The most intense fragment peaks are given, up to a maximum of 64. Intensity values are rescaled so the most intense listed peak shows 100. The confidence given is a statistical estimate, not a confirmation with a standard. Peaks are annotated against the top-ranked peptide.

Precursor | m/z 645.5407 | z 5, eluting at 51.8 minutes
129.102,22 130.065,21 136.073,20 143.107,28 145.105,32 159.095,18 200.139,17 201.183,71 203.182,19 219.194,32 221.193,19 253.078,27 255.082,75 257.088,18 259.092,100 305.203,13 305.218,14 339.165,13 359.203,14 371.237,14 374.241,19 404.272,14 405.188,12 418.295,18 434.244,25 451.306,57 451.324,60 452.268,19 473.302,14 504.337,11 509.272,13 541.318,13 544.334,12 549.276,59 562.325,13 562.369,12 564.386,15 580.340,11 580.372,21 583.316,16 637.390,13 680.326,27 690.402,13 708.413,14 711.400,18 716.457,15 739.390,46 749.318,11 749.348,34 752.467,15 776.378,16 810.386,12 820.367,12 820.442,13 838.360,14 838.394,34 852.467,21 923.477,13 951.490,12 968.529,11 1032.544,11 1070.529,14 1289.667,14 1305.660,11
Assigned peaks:
  451.32 y1+
  549.28 b2+
  749.35 b4-H2O+
  838.39 b5+
  680.33 b3+
  580.37 y2+
  708.41 y3+
  690.40 y3-H2O+
  820.37 b5-H2O+
  951.49 b6+
ID: (+304.21)-EDMSALQNLFASTK(+304.21)EELQEK(+304.21) (90%)
Mods: an iTRAQ 8-plex tag on the N-terminus, an iTRAQ 8-plex tag on K14 and an iTRAQ 8-plex tag on K20 | Molecular formula: C119[13C]21H231N34[15N]3O46S | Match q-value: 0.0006 | Precursor neutral mass: 3222.667 Da

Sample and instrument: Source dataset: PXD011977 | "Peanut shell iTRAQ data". organism=Arachis hypogaea. Sample conditions: run type: fraction series; material: shell; extract: high-pH reversed-phase peptide fraction; itraq channels: mixed treatment conditions. Peptides were produced with trypsin as the protease. Instrument | TripleTOF 5600.